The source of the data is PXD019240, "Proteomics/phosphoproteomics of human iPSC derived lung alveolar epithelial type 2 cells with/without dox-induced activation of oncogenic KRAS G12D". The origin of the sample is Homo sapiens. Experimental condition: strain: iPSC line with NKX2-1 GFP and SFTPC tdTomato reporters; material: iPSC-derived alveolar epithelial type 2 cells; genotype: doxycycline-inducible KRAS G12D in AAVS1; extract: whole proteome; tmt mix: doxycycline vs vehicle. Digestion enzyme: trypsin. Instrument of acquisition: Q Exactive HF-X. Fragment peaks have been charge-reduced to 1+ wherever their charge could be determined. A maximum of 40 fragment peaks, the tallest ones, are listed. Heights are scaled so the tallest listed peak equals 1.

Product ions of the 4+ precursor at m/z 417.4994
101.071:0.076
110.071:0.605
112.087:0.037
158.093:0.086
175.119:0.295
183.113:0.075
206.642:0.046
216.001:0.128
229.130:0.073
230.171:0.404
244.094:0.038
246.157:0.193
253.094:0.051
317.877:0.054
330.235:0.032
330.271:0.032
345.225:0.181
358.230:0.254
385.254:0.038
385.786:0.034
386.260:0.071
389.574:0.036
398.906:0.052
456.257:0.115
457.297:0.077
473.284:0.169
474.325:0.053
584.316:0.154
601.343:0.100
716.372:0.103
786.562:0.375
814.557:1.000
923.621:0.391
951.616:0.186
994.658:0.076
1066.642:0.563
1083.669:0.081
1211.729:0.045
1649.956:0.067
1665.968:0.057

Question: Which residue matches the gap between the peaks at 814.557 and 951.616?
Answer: The observed gap, 137.059, agrees with the residue mass of histidine (H), 137.059.

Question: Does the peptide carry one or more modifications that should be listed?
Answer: Yes, list a TMT 6/10/11-plex tag on the N-terminus and a TMT 6/10/11-plex tag on K3.

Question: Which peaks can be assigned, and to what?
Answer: y1 +R = 175.119, y2 +A = 246.157, y3 +V = 345.225, y4 +Q = 473.284, y5 +Q = 601.343, y6 +D = 716.372, b1 +[TMT6plex]-Q = 358.230, b2 +V = 457.297, b3 +K[TMT6plex] = 814.557, b4 +H = 951.616, b4^3 = 317.877, b5 +D = 1066.642, b6^3 +Q = 398.906, y1-NH3 = 158.093, y2-NH3 = 229.130, y4-NH3 = 456.257, y5-NH3 = 584.316, a1 = 330.235, a3 = 786.562, a4 = 923.621, DQ internal = 244.094, HD internal = 253.094, imm(Q) = 101.071, imm(H) = 110.071, imm(R-NH3) = 112.087, whole tag = 230.171

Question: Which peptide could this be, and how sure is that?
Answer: [TMT6plex]-QVK[TMT6plex]HDQQVAR
Reliability: 0.99

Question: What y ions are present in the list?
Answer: y1, y2, y3, y4, y5 and y6.

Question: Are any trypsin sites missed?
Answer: 1, namely after K3.